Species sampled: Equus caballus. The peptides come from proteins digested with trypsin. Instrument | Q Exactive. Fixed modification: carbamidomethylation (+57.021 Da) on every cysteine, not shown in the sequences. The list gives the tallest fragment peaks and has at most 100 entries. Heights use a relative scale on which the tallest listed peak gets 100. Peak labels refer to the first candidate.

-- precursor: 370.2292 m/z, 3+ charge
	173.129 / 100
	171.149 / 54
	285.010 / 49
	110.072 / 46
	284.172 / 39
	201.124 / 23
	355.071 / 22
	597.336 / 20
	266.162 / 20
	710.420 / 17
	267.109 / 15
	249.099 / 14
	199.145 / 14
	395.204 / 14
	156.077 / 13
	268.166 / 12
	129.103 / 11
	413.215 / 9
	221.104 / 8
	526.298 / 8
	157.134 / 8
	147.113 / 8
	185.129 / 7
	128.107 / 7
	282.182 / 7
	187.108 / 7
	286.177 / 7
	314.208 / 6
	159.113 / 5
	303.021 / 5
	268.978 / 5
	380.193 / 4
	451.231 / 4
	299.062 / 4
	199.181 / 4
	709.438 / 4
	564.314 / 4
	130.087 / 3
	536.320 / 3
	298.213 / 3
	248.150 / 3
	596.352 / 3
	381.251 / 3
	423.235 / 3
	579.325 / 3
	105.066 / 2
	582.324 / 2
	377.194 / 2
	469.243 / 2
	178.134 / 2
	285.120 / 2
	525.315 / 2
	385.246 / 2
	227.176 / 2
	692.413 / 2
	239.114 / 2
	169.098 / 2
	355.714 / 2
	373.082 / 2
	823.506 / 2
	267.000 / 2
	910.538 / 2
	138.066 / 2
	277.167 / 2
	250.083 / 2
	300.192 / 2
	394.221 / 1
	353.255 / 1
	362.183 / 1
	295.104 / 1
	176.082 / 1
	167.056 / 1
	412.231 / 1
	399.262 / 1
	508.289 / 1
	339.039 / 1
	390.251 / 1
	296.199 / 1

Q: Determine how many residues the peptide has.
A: Peptide length = 10 residues.

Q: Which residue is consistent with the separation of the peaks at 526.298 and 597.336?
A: The separation is 71.038, consistent with alanine (A) at residue mass 71.037.

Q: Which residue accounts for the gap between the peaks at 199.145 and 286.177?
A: Delta = 87.032; match: serine (S) (residue mass 87.032).

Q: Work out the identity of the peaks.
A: imm(H) (110.07), y_1-H2O (129.10), y_1-NH3 (130.09), y_1 (147.11), a_2 (171.15), b_2 (199.15), y_2-H2O (266.16), b_3-H2O (268.17), internal VSI-H2O (282.18), y_2 (284.17), b_3 (286.18), internal SIL-H2O (296.20), internal ILA (298.21), internal VSI (300.19), internal SIL (314.21), y_6++ (355.71), internal IQ[+0.9840]H (380.19), b_4-H2O (381.25), internal SILA (385.25), y_3-H2O (395.20), b_4 (399.26), y_3 (413.22), internal AIQ[+0.9840]H (451.23), y_4-H2O (508.29), y_4 (526.30), y_5 (597.34), y_6 (710.42), y_7 (823.51), y_8 (910.54)

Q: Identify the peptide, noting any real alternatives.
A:
* VVSILAIQ[+0.9840]HK	90%

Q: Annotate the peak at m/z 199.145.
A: The ion b_2 gives the peak at m/z 199.145; it corresponds to the first 2 residues (VV), charge 1+.

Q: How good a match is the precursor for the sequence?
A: The expected m/z is 370.2290, making the error +0.5 ppm.

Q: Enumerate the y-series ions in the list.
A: y1, y2, y3, y4, y5, y6, y7 and y8.

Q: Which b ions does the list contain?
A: b2, b3 and b4.